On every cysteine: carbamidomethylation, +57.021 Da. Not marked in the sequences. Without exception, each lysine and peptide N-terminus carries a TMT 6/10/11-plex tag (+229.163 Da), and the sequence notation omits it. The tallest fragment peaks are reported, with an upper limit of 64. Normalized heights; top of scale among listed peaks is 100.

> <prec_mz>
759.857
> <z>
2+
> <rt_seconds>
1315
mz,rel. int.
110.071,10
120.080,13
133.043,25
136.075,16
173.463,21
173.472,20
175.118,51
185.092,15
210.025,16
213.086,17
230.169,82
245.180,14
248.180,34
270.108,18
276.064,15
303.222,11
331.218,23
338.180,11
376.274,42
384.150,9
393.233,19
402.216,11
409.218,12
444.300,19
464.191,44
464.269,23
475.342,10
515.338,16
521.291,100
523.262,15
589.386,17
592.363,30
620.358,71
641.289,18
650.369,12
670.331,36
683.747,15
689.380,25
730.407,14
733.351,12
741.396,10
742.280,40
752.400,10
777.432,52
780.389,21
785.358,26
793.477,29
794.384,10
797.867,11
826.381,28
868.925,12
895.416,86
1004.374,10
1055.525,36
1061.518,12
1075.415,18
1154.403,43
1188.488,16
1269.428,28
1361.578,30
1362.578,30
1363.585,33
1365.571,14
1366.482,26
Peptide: TLAFDYDCER
Match confidence: secure
Modifications: only the fixed ones | Monoisotopic mass: 1517.7023 Da | Taxon: Chaetomium thermophilum | Observed mass: 1517.699 Da | Order taken from the database: F4-D5, Y6-D7, C8-E9
Labelled peaks:
175.118: y_1 +R
464.191: y_3 +CE
742.280: y_5 +YD
1004.374: y_7 +FD
1075.415: y_8 +A
1188.488: y_9 +L
331.218: b_1 +T
444.300: b_2 +L
515.338: b_3 +A
777.432: b_5 +FD
1055.525: b_7 +YD
303.222: a_1
120.080: imm F
133.043: imm C(cam)
136.075: imm Y
230.169: cleaved tag

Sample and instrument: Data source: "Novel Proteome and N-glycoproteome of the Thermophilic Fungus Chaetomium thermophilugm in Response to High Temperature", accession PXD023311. Organism(s): Thermochaetoides thermophila. Experimental condition: strain: CGMCC 3.17990; material: mycelium; medium: CCM medium; time: 3 days growth; temperature: 30, 50 and 55 °C mixed in one TMT set; fraction: 8. Proteins were subjected to digestion with trypsin. Tandem mass spectra were obtained on Q Exactive Plus by means of HCD fragmentation.